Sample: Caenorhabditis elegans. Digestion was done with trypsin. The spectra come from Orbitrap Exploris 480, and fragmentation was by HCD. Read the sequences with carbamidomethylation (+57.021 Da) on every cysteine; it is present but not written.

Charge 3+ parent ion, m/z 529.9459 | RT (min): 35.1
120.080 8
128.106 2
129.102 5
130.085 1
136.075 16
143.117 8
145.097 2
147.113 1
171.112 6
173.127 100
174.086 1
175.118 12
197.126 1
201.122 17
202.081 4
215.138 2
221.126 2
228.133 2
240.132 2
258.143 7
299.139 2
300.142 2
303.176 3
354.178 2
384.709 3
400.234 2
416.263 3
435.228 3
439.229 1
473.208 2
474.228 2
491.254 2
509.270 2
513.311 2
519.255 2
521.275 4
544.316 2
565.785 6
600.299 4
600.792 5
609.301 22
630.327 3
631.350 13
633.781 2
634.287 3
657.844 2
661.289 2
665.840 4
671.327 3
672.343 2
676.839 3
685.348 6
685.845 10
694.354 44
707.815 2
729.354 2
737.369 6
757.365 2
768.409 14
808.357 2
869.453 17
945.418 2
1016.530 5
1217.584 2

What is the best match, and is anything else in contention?
1) SIGLSNFTHSQIQR	0.99

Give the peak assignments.
imm(F) at 120.080, internal IG-CO at 143.117, internal IG at 171.112, a2 at 173.127, internal SN-CO at 174.086, y1 at 175.118, b2 at 201.122, internal SN at 202.081, b3-H2O at 240.132, b3 at 258.143, y2 at 303.176, y6(2+) at 384.709, y3 at 416.263, y7(2+) at 435.228, internal FTHS at 473.208, y4 at 544.316, y9(2+) at 565.785, y10-H2O(2+) at 600.299, y10-NH3(2+) at 600.792, y10(2+) at 609.301, y5 at 631.350, y11(2+) at 665.840, y12-H2O(2+) at 685.348, y12-NH3(2+) at 685.845, y12(2+) at 694.354, y6 at 768.409, y7 at 869.453, y8 at 1016.530, y10 at 1217.584

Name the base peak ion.
Identity of m/z 173.127: a2 - the first 2 residues (SI), charge 1+, minus CO.

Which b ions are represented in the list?
b2 and b3.

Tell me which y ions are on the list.
y1, y2, y3, y4, y5, y6, y7, y8, y9, y10, y11 and y12.

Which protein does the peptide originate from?
NADP-dependent oxidoreductase domain-containing protein (CELE_Y39G8B.1, Q9NAI5), residues 156 to 169.